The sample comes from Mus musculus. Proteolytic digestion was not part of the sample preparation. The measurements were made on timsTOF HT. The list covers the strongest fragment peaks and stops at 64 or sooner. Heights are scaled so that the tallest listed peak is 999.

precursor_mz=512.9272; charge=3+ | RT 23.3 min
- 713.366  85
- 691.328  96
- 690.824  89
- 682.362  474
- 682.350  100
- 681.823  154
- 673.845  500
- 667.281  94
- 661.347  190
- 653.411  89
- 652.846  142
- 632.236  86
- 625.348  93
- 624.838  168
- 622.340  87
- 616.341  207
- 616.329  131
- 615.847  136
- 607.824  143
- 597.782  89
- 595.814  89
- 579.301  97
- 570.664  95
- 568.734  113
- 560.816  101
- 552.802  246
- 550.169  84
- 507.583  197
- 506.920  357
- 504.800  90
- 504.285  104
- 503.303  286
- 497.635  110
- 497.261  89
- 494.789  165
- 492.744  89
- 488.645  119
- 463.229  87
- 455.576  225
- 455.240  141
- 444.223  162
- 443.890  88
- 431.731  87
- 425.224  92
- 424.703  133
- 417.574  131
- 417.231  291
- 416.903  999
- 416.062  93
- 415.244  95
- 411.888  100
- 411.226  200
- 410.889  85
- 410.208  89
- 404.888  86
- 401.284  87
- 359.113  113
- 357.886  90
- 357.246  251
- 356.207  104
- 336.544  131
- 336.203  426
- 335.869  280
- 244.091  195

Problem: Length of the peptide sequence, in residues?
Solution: It has 11 residues.

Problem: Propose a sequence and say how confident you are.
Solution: (ac)-MDQDYERRLLR [secure, 99%]

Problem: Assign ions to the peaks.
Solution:
  357.25 y5 2+
  401.28 y3
  455.24 y10 3+
  455.58 y10 3+ isotope
  494.79 y7-NH3 2+
  503.30 y7 2+
  506.92 prec-H2O 3+
  560.82 y8 2+
  568.73 b8 2+
  615.85 y9-H2O 2+
  616.33 y9-NH3 2+
  624.84 y9 2+
  673.85 y10-NH3 2+
  681.82 b10 2+
  682.36 y10 2+